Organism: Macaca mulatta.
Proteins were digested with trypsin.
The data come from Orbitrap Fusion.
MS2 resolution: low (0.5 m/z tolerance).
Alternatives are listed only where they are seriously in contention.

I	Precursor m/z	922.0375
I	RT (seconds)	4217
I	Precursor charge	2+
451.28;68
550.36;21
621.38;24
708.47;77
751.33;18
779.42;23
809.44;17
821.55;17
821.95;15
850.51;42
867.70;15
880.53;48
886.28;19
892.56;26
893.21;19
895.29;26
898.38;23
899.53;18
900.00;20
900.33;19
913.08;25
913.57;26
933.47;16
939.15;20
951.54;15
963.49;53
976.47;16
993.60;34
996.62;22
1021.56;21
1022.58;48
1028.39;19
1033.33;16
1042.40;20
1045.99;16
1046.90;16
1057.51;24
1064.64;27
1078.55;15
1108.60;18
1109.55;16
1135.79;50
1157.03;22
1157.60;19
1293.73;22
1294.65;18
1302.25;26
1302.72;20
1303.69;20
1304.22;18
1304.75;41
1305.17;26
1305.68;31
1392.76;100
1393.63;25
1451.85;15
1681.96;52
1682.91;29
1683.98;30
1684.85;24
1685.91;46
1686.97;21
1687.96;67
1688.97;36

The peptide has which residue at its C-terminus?
K (lysine).

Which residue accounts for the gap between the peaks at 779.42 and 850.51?
The difference is 71.09, which corresponds to alanine (A), residue mass 71.04.

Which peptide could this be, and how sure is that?
1. [TMTpro]-SQSTAALGC[Carbamidomethyl]LVK[TMTpro] (90%)

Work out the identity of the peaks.
451.28: y1+, 550.36: y2+, 708.47: b4+, 779.42: b5+, 850.51: b6+, 880.53: y5+, 913.08: p-H2O++, 963.49: b7+, 993.60: y6+, 1064.64: y7+, 1135.79: y8+, 1293.73: b10+, 1294.65: b10+ M+1, 1392.76: b11+, 1393.63: b11+ M+1, 1451.85: y11+

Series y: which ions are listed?
y1, y2, y5, y6, y7, y8 and y11.